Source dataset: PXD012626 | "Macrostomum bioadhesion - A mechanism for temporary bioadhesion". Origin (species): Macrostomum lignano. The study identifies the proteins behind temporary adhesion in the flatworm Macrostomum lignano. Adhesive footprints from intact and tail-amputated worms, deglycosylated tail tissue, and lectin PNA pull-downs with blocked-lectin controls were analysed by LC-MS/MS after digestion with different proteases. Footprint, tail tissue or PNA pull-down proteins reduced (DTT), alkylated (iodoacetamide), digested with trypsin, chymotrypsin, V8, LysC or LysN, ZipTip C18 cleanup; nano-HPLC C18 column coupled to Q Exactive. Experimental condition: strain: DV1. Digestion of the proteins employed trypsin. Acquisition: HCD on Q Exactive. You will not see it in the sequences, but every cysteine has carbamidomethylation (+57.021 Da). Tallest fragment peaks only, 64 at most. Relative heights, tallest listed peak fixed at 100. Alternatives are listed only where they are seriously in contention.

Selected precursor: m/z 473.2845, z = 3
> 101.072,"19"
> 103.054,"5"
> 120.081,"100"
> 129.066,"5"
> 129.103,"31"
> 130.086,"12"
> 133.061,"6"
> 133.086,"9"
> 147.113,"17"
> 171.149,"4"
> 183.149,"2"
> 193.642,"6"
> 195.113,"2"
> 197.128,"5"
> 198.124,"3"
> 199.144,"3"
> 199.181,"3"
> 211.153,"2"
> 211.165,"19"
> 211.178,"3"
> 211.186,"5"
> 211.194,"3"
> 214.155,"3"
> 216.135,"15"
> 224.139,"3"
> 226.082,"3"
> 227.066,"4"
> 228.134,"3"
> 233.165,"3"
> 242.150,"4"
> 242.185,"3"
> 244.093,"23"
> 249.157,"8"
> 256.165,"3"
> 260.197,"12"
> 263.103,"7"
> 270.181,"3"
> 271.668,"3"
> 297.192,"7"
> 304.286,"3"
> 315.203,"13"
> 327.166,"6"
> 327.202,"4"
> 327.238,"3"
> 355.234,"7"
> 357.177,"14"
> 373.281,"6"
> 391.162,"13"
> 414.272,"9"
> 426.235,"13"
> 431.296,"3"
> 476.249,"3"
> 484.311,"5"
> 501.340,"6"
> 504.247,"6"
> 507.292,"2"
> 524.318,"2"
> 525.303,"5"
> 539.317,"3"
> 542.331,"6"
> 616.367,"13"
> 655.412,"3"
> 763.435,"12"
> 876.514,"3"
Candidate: SKVVQLFDQLLK
Conf.: near certain, 99%
Mods: none
Theoretical neutral mass: 1416.8341 Da
Bond coverage: 10 of 11
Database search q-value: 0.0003
Fragment ions: 101.072 [immonium Q] | 120.081 [immonium F] | 129.103 [y1-H2O] | 130.086 [y1-NH3] | 147.113 [y1] | 171.149 [int(VV-CO)] | 198.124 [b2-H2O] | 199.144 [int(VV)] | 214.155 [int(QL-CO)] | 216.135 [b2] | 228.134 [int(VQ)] | 242.150 [int(QL)] | 242.185 [y2-H2O] | 244.093 [int(DQ)] | 260.197 [y2] | 263.103 [int(FD)] | 271.668 [b5^2+] | 297.192 [b3-H2O] | 315.203 [b3] | 327.202 [int(VVQ)] | 327.238 [int(KVV)] | 355.234 [int(QLL)] | 357.177 [int(DQL)] | 373.281 [y3] | 391.162 [int(FDQ)] | 414.272 [b4] | 484.311 [y4-NH3] | 501.340 [y4] | 504.247 [int(QLFD)] | 524.318 [b5-H2O] | 525.303 [b5-NH3] | 542.331 [b5] | 616.367 [y5] | 655.412 [b6] | 763.435 [y6] | 876.514 [y7]